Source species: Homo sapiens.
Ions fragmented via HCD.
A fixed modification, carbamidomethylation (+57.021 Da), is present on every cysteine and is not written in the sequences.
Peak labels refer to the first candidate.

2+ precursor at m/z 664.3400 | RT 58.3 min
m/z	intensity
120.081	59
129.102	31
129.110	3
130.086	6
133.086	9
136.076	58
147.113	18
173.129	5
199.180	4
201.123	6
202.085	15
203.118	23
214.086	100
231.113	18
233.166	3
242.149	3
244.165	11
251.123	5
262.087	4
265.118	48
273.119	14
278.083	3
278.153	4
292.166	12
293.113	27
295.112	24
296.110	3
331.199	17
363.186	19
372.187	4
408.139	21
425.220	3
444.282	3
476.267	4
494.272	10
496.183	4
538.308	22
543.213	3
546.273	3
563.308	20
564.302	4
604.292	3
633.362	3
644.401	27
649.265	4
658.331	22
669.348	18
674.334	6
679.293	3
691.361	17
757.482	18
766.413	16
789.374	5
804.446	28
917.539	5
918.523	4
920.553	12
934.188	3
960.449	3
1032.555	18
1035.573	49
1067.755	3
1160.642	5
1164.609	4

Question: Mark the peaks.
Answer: 136.076 immonium Y | 1035.573 y9 | 265.118 a2 | 129.102 y1-H2O | 293.113 b2 | 644.401 y6 | 408.139 b3 | 147.113 y1 | 757.482 y7 | 331.199 y3 | 920.553 y8 | 244.165 y2 | 130.086 y1-NH3 | 1164.609 y10 | 444.282 y4

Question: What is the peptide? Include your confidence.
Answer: YEDYISILSPK
Conf.: secure

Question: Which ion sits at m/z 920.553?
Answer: At m/z 920.553 the ion is y8, which denotes the last 8 residues (YISILSPK), charge 1+.

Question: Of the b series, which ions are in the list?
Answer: b2 and b3.

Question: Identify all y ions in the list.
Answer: y1, y2, y3, y4, y6, y7, y8, y9 and y10.

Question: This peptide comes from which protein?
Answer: Regulator of G-protein signaling 17 (RGS17, Q9UGC6), residues 137 to 147; the same sequence is also encoded elsewhere (other genes: 1).